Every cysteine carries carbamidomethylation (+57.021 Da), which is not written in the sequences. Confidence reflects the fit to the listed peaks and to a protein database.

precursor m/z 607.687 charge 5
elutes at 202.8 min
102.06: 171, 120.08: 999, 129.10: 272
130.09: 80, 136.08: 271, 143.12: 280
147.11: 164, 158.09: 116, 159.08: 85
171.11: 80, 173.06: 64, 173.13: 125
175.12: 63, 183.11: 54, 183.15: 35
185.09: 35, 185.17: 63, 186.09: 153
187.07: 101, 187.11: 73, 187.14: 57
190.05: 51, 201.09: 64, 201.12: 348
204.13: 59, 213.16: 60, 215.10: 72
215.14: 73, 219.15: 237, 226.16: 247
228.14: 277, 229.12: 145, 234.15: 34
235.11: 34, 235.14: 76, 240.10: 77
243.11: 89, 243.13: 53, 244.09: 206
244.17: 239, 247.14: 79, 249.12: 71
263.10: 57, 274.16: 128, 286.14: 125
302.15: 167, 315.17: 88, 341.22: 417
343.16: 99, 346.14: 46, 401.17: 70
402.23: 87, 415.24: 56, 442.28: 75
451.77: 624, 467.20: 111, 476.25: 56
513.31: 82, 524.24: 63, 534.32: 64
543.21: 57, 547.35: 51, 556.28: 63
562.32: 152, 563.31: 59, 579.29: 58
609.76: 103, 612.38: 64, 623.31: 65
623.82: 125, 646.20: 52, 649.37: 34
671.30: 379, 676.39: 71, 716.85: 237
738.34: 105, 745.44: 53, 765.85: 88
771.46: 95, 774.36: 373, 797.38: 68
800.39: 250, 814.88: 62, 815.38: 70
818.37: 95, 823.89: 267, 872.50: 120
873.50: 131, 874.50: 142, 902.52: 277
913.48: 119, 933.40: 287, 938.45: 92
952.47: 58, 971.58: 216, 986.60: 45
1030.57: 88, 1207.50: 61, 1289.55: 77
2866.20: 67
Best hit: KPSAGDDFDLGDAVVDGENDDPRPPNPPK (0.99)
Modifications: none
Molecular formula: C129H196N36O49
Matched intensity: 58%
From protein: CD99 antigen (CD99, P14209)
Neutral mass: 3033.399 Da
Assigned peaks:
102.06: E immonium
120.08: F immonium
129.10: y1-H2O
130.09: y1-NH3
147.11: y1
159.08: SA internal
171.11: y3(2+)
173.06: GD internal
185.09: PS internal
187.07: DA internal
187.11: VD-CO internal
201.12: DL-CO internal
215.10: VD internal
226.16: b2
228.14: y4(2+)
229.12: DL internal
235.11: DF-CO internal
244.09: EN internal
244.17: y2
263.10: DF internal
286.14: DLG internal
341.22: y3
343.16: GDAV internal
401.17: DLGD internal
451.77: y8(2+)
467.20: b9(2+)
543.21: PSAGDD internal
556.28: b6
623.82: y11(2+)
649.37: y6
671.30: b7
716.85: y13(2+)
765.85: y14-NH3(2+)
774.36: y14(2+)
814.88: y15-H2O(2+)
815.38: y15-NH3(2+)
818.37: b8
823.89: y15(2+)
902.52: y8
933.40: b9

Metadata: The biological source of the sample is Homo sapiens. Note that fragmentation was by HCD.